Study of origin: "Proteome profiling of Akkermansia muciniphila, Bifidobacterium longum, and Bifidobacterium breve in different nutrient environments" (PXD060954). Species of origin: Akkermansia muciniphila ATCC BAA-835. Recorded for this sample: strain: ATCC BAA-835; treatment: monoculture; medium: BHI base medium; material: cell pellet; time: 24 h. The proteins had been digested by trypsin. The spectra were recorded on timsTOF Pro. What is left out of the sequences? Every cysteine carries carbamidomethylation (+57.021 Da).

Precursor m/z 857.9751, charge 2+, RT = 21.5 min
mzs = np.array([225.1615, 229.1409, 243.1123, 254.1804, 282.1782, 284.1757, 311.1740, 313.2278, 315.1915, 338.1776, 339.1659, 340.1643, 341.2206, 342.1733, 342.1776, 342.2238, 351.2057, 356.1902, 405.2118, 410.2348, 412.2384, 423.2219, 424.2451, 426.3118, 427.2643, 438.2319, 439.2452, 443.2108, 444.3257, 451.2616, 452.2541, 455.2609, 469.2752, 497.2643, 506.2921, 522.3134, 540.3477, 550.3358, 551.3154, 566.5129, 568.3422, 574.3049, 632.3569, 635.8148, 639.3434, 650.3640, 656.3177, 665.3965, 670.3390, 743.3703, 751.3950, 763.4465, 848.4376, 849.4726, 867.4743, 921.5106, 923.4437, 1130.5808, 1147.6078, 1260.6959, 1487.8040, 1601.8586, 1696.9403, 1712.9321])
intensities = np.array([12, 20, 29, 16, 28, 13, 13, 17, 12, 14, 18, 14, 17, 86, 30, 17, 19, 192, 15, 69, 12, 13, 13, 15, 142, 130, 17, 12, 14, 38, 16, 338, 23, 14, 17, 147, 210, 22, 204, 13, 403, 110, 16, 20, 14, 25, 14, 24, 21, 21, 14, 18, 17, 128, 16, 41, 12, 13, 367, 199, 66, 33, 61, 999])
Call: LNAGVLPEASLQAIYR
Estimated confidence: 0.99
Mods: none; Explained intensity: 62%; Cleavages seen: 12 of 15; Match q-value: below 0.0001; Protein: Bifunctional chorismate mutase/prephenate dehydratase (Amuc_0009, B2UL67); Position in protein: 86-101; Organism: Akkermansia muciniphila; Stretches of unproven order: A3-G4, A9-S10, Y15-R16
What each peak is: 338.1776: y2+ | 339.1659: b4-NH3+ | 342.1776: internal NAGV | 356.1902: b4+ | 427.2643: a5+ | 438.2319: b5-NH3+ | 451.2616: y3+ | 452.2541: y8-H2O++ | 455.2609: b5+ | 522.3134: y4+ | 540.3477: a6+ | 550.3358: b6-H2O+ | 551.3154: b6-NH3+ | 568.3422: b6+ | 574.3049: y10++ | 650.3640: y5+ | 665.3965: b7+ | 763.4465: y6+ | 848.4376: b9-NH3+ | 849.4726: precursor-NH3++ | 921.5106: y8+ | 1130.5808: y10-NH3+ | 1147.6078: y10+ | 1260.6959: y11+ | 1487.8040: y14+ | 1601.8586: y15+